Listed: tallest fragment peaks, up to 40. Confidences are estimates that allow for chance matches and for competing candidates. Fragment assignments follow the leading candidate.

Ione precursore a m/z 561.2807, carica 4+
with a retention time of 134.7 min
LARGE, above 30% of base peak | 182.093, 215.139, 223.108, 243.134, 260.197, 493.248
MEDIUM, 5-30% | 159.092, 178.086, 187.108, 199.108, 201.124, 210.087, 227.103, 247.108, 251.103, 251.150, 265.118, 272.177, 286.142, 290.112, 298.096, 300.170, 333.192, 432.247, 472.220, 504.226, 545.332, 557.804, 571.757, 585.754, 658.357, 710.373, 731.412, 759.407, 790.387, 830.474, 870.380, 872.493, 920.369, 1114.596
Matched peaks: immonium W = 159.092, a2 = 215.139, b2 = 243.134, y2 = 260.197, internal LGD = 286.142, y4 = 432.247, internal WLGD = 472.220, y5 = 545.332, y12++ = 710.373, y6 = 731.412, y13++ = 790.387, y7 = 830.474
What it could be: {"IEYSGIC[Carbamidomethyl]HSDLHVWLGDLK": "probable"}
Modified residues: carbamidomethylation on C7 | Molecular formula: C101H152N26O30S | Precursor mass error: +2.2 ppm | Protein match: Alcohol dehydrogenase 1 (adh-1, Q17334) | Position in protein: 40-58 | Species: Caenorhabditis elegans | Neutral mass: 2241.094 Da | Residues whose order the peaks leave open: I1-E2, Y3-I6, H8-H12, G16-D17, L18-K19

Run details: Organisms in this study: Caenorhabditis elegans and Homo sapiens. For digestion, trypsin was used. The instrument in this experiment was Q Exactive HF; ions were fragmented by HCD.